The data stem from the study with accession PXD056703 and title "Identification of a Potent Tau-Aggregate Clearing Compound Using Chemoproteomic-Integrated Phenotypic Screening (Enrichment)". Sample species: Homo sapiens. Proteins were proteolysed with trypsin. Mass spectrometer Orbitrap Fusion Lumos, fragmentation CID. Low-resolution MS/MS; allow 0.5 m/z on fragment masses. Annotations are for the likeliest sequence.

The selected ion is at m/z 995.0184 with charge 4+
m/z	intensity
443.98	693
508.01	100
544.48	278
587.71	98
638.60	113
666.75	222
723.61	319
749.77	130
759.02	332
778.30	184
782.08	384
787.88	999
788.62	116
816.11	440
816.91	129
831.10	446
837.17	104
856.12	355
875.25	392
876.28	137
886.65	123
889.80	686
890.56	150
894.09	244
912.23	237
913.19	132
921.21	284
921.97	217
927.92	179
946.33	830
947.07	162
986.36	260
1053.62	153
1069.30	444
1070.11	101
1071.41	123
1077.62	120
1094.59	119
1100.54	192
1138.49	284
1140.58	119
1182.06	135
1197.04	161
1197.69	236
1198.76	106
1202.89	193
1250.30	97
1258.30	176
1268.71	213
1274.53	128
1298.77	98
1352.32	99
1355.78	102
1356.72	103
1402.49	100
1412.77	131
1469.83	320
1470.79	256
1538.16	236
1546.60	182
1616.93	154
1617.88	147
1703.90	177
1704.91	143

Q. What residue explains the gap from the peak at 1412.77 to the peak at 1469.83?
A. Here the gap is 57.06, a match for glycine (G) with its residue mass of 57.02.

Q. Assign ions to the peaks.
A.
| m/z | ion |
|---|---|
| 443.98 | b4++ |
| 508.01 | b5++ |
| 638.60 | b7++ |
| 723.61 | b9++ |
| 759.02 | b16+++ |
| 787.88 | b17+++ or b10++ |
| 816.11 | b11++ |
| 856.12 | b19+++ |
| 875.25 | b20+++ |
| 886.65 | b4+ |
| 889.80 | b12++ |
| 894.09 | b21+++ |
| 921.21 | y18++ |
| 946.33 | b13++ |
| 1053.62 | y9+ |
| 1069.30 | b15++ |
| 1100.54 | y21++ |
| 1140.58 | y10+ |
| 1197.69 | y11+ |
| 1198.76 | y11+ M+1 |
| 1202.89 | y23++ |
| 1298.77 | y12+ |
| 1355.78 | y13+ |
| 1356.72 | y13+ M+1 |
| 1402.49 | y27++ |
| 1412.77 | y14+ |
| 1469.83 | y15+ |
| 1470.79 | y15+ M+1 |
| 1546.60 | y29++ |
| 1616.93 | y16+ |
| 1617.88 | y16+ M+1 |
| 1703.90 | y17+ |
| 1704.91 | y17+ M+1 |

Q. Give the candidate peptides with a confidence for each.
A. [TMT6plex]-K[TMT6plex]LADQC[Carbamidomethyl]TGLQGFLVFHSFGGGTGSGFTSLLMER
How sure: very strong